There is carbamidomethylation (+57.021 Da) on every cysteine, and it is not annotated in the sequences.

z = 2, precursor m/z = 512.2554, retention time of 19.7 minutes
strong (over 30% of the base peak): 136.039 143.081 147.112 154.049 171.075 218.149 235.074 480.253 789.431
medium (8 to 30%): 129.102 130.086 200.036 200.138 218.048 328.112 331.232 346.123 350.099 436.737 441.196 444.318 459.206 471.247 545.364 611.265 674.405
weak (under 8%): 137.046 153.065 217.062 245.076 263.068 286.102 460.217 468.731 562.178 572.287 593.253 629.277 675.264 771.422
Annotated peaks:
147.112,y1
218.149,y2
331.232,y3
444.318,y4
545.364,y5
674.405,y6
789.431,y7
468.731,y8++
235.074,b2
350.099,b3
129.102,y1-H2O
130.086,y1-NH3
200.138,y2-H2O
771.422,y7-H2O
436.737,y8-CH4SO++
171.075,b2-CH4SO
217.062,b2-H2O
286.102,b3-CH4SO
562.178,b5-H2O
629.277,b6-CH4SO
675.264,b6-H2O
480.253,precursor-CH4SO++
245.076,internal DE
263.068,internal M(+15.99)D
328.112,internal DET-H2O
346.123,internal DET
459.206,internal DETL
Peptide: SM(+15.99)DETLIAK - 99%
Mass error: +0.8 ppm; Bond coverage: 8 of 8; From protein: Serine/threonine-protein phosphatase 6 regulatory subunit (saps-1, B2D6K9); Species: Caenorhabditis elegans; Residues the ladder does not order: none

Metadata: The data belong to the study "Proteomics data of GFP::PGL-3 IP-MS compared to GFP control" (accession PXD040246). The sample under study is from Caenorhabditis elegans. Recorded for this sample: material: embryos; treatment: heat stress (26 °C); extract: GFP-Trap immunoprecipitation. For digestion, trypsin was used. Acquisition: HCD on Orbitrap Exploris 480.